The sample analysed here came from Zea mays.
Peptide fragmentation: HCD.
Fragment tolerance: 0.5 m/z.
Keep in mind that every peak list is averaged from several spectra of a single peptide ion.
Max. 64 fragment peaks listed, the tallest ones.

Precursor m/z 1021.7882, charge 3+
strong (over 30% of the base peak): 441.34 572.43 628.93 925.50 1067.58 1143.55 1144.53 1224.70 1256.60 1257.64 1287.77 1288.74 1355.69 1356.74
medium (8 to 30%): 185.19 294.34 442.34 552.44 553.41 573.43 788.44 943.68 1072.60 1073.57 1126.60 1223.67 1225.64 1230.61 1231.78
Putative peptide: HAEGGEDDNFAIVFAAMGVNM[Oxidation]ETAQ[Deamidated]FFK
How sure: toss-up
Other possibilities: HAEGGEDDNFAIVFAAMGVN[Deamidated]M[Oxidation]ETAQFFK [toss-up]
Too few site-determining ions to place the modification firmly.
Peak identities for the first candidate: 628.93 (b12++), 572.43 (b11++), 1143.55 (b11), 1144.53 (b11 13C), 1256.60 (b12), 925.50 (b9), 1288.74 (y11), 1355.69 (b13), 441.34 (y3), 1356.74 (b13 13C), 1072.60 (b10), 294.34 (y2), 1126.60 (b11-NH3), 1073.57 (b10 13C), 552.44 (y4-H2O)